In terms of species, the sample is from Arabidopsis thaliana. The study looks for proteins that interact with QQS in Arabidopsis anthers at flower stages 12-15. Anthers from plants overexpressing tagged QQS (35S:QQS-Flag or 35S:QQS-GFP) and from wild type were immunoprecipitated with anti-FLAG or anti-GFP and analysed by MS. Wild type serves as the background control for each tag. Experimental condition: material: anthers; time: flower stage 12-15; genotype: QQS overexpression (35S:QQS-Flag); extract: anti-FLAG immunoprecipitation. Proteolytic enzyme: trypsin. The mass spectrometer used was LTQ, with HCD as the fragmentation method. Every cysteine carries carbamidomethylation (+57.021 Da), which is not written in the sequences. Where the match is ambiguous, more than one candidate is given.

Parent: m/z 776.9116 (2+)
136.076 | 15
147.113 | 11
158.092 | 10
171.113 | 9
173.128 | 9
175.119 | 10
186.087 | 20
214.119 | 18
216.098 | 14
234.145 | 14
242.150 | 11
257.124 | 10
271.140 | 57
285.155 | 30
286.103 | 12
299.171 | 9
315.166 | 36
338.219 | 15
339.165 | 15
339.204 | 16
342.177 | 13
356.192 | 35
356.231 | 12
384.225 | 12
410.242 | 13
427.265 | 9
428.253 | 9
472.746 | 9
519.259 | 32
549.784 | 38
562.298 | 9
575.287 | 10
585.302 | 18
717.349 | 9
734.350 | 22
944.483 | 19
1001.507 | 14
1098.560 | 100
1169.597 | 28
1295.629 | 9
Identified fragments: 147.113 y1 | 234.145 y2 | 519.259 y5 | 734.350 y8 | 944.483 y10 | 472.746 y10²⁺ | 1001.507 y11 | 1098.560 y12 | 549.784 y12²⁺ | 1169.597 y13 | 585.302 y13²⁺ | 214.119 b2 | 271.140 b3 | 384.225 b4 | 356.231 a4 | 171.113 internal-GI | 216.098 internal-GGT | 242.150 internal-GIA | 285.155 internal-NGI | 339.204 internal-GIAP | 356.192 internal-NGIA
Match: VNGIAPGPIGGTPGMSK (99%)
Modifications: none | Formula: C67H113N19O21S | Calculated monoisotopic mass: 1551.8079 Da | Error: +0.5 ppm | Share of listed intensity explained: 68% | Neutral mass: 1551.809 Da